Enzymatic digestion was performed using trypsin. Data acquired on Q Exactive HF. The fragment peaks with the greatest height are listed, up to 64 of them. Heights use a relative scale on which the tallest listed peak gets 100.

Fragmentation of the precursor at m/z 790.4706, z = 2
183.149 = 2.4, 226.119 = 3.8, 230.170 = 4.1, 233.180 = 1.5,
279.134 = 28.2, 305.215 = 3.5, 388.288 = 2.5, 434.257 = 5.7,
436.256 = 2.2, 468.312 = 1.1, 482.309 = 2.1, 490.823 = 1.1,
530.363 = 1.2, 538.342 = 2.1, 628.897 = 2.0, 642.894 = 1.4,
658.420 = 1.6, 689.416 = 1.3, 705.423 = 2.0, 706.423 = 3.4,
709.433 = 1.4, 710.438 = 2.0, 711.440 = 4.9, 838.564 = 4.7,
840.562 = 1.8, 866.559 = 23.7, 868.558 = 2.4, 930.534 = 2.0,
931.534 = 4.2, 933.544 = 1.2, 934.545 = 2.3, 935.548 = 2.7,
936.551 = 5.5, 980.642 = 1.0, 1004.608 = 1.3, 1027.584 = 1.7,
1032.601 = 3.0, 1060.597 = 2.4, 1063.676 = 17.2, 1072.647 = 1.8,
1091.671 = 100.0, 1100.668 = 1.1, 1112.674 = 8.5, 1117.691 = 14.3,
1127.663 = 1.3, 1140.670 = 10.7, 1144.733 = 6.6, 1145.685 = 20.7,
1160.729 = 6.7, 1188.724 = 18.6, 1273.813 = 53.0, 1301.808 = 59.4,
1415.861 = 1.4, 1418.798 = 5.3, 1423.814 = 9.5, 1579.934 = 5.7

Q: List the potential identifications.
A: [TMTpro]-EK[TMTpro]PQPIPY
Assignment confidence: 0.90

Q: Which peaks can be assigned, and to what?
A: y2 279.134 | b1 434.257 | b2 866.559 | b4 1091.671 | b5 1188.724 | b6 1301.808 | b6-NH3++ 642.894 | a2 838.564 | a4 1063.676 | a5 1160.729 | a6 1273.813 | precursor 1579.934 | int. PQ 226.119 | int. PQPI 436.256 | int. K[TMTpro]P 530.363 | int. K[TMTpro]PQ 658.420 | intact tag 305.215